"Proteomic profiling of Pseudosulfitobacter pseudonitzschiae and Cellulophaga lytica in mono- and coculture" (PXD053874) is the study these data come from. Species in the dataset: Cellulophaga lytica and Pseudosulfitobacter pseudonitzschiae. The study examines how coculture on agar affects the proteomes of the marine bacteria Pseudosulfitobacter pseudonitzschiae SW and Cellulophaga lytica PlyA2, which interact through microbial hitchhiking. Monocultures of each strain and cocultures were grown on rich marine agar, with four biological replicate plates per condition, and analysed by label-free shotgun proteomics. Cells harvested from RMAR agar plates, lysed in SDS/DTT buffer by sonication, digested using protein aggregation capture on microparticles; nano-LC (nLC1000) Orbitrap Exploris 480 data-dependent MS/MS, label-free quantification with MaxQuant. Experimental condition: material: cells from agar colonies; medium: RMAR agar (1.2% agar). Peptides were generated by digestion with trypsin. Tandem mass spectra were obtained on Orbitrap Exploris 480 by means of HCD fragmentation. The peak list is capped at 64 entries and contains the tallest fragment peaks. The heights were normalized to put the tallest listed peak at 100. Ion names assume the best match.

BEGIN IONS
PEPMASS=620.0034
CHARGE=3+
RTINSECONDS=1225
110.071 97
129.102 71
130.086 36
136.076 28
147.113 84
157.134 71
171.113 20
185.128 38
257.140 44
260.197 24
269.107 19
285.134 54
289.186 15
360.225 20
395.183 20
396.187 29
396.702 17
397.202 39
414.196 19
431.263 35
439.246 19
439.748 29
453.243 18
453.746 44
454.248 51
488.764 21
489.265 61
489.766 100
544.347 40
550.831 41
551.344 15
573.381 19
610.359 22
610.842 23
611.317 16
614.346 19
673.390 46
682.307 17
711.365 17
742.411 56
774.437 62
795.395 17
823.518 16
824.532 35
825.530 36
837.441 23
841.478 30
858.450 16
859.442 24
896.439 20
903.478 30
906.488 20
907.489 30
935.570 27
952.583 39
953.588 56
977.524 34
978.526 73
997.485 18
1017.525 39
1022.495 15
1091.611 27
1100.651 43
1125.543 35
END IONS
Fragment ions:
y1-18 129.102
y1-17 130.086
y1 147.113
a2 157.134
b2 185.128
y3 289.186
y4 360.225
y5 431.263
y6 544.347
b6 614.346
y7 673.390
b7 742.411
y8 774.437
y16^2 837.441
b8 841.478
y9 903.478
y10 1017.525
First choice: AIEKATQVNETELAAAAK
Estimated confidence: very high
Mods: none
Chemical formula: C79H136N22O29
Matched intensity: 32%
Bond coverage: 12 of 17
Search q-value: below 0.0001
From protein: Nucleoid-associated protein Celly_2719 (Celly_2719, F0RAH3)
Position in protein: 77-94
Organism: Cellulophaga lytica